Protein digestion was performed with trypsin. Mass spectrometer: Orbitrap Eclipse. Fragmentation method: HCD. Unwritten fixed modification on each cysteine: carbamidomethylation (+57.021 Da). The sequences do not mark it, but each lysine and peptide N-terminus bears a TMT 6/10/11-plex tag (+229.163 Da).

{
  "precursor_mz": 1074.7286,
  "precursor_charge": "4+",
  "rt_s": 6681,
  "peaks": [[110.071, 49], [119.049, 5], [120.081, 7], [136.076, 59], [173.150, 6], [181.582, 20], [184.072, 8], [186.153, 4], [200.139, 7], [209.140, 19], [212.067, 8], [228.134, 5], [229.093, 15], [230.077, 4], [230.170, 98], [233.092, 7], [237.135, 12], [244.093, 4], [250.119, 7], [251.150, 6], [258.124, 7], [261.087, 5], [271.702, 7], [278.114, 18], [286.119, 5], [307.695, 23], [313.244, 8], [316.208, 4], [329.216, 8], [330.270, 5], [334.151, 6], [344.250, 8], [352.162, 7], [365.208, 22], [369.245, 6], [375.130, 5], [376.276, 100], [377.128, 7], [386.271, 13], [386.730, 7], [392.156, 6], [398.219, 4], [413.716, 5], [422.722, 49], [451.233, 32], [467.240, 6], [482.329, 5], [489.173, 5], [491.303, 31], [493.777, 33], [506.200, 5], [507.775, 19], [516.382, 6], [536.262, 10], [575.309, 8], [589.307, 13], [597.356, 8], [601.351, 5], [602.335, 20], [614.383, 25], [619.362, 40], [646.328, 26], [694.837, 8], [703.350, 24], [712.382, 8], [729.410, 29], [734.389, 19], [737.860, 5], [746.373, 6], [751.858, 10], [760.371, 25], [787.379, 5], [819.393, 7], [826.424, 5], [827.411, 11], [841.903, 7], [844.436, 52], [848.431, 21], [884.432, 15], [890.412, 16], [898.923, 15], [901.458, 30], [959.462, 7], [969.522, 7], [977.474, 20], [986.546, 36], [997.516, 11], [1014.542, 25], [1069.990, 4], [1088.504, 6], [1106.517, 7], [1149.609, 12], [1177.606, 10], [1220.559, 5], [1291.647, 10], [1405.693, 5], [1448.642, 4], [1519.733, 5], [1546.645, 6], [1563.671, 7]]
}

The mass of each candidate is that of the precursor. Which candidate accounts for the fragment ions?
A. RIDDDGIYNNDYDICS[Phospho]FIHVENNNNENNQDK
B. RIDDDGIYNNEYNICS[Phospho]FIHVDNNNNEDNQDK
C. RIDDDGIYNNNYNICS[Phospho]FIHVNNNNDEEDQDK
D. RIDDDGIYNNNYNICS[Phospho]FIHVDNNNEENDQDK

Option D. Ion matches (b and y): 21 for A, 22 for B, 26 for C and 31 for D.

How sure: 0.99
Peak identities:
110.071,Imm-H
120.081,Imm-F
136.076,Imm-Y
200.139,int. NI-CO
209.140,int. HV-CO
228.134,int. NI
229.093,int. NN
230.077,int. DN
230.170,cleaved tag
237.135,int. HV
244.093,int. NE
250.119,int. YN-CO
251.150,int. IH
278.114,int. YN
307.695,b3++
352.162,int. HVD
365.208,b4++
376.276,y1
386.271,b1
392.156,int. YNN
398.219,int. FIH
413.716,b5-H2O++
422.722,b5++
451.233,b6++
482.329,b2-NH3
491.303,y2
506.200,int. YNNN
507.775,b7++
589.307,b8++
597.356,b3-NH3
601.351,y3-H2O
602.335,y3-NH3
614.383,b3
619.362,y3
646.328,b9++
694.837,b10-NH3++
703.350,b10++
712.382,b4-NH3
729.410,b4
734.389,y4
751.858,b11-NH3++
760.371,b11++
826.424,b5-H2O
827.411,b5-NH3
841.903,b12++
844.436,b5
848.431,y5
884.432,b6-NH3
890.412,b13-NH3++
898.923,b13++
901.458,b6
959.462,y6-H2O
977.474,y6
986.546,a7
997.516,b7-NH3
1014.542,b7
1069.990,b16-H3PO4++
1088.504,y7-H2O
1106.517,y7
1149.609,a8
1177.606,b8
1220.559,y8
1291.647,b9
1405.693,b10
1448.642,y10
1519.733,b11
1546.645,y11-NH3
1563.671,y11